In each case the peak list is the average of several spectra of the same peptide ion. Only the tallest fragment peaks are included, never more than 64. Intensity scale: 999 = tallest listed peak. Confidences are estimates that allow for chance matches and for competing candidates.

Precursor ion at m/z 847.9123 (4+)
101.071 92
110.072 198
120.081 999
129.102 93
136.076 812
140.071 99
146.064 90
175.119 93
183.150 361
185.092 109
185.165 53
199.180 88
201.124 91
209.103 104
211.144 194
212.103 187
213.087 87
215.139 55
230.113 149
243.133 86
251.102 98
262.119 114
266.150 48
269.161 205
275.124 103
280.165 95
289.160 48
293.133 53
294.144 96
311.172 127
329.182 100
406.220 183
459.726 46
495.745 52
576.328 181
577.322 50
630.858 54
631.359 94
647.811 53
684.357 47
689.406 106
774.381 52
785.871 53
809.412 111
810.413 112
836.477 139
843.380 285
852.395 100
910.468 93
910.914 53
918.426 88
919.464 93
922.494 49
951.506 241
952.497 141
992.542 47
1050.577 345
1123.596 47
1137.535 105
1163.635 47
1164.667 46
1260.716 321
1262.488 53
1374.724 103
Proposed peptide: QTVIEGGNHAFTGFEDYFN(deam)PIVDFLGLHHL (prob. 50%); or QTVIEGGN(deam)HAFTGFEDYFNPIVDFLGLHHL (prob. 40%)
Same sequence; the site is what is uncertain.
Source protein: Esterase YqiA (yqiA, P0A8Z7)
Species: Escherichia coli
Matched peaks for the leading candidate:
* 101.071 = a1
* 110.072 = immonium H
* 120.081 = immonium F
* 136.076 = y3+++
* 183.150 = PI-CO internal
* 201.124 = TV internal
* 209.103 = HA internal
* 211.144 = PI internal
* 212.103 = b2-H2O
* 213.087 = b2-NH3
* 215.139 = IE-CO internal
* 230.113 = b2
* 243.133 = IE internal
* 269.161 = y2
* 275.124 = HH internal
* 311.172 = b3-H2O
* 329.182 = b3
* 406.220 = y3
* 459.726 = b9-H2O++
* 576.328 = y5
* 577.322 = y5 isotope
* 630.858 = y11++
* 647.811 = b13-H2O++
* 689.406 = y6
* 785.871 = b15-H2O++
* 836.477 = y7
* 852.395 = b16++
* 951.506 = y8
* 952.497 = y8 isotope
* 1050.577 = y9
* 1137.535 = b11-NH3
* 1260.716 = y11

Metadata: The sample originates from Escherichia coli. The fragmentation method was HCD.